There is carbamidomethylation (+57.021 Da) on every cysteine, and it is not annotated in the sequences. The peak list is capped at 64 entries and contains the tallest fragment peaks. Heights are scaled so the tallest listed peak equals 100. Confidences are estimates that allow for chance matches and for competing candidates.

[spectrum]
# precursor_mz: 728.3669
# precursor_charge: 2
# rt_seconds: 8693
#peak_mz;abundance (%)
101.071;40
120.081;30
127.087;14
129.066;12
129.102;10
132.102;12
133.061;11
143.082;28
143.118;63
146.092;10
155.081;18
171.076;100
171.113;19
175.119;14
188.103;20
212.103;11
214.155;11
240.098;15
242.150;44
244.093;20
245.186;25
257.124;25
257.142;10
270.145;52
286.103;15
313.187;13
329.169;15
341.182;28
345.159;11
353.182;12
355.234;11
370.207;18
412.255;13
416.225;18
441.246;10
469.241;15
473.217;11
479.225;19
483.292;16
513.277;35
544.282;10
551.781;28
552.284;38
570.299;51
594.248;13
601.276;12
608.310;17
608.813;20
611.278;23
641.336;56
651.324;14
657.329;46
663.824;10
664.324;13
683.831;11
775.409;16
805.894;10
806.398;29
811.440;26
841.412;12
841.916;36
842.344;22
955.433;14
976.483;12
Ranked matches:
* DQGPNVCALQQIL [0.90]
Elemental formula: C61H102N18O21S
Calculated monoisotopic mass: 1454.7188 Da
Matched intensity: 14%
Cleavages seen: 6 of 12
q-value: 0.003
Source protein: Periostin (POSTN, Q15063)
Organism: Homo sapiens
Measured neutral mass: 1454.719 Da
Peptide ends: one end was not made by the enzyme
Peak assignments: y1 132.102, y2 245.186, b2 244.093, b6 611.278, b8 842.344, b9 955.433, y3-H2O 355.234, y4-H2O 483.292, b6-NH3 594.248, imm. Q 101.071

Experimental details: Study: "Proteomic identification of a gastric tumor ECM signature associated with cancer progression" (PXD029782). The sample analysed here came from Homo sapiens. The sample: material: normal distant gastric mucosa ECM (decellularized); clinical group: gastric adenocarcinoma patient. The digestion used trypsin. Fragment spectra were generated by HCD and measured on Q Exactive.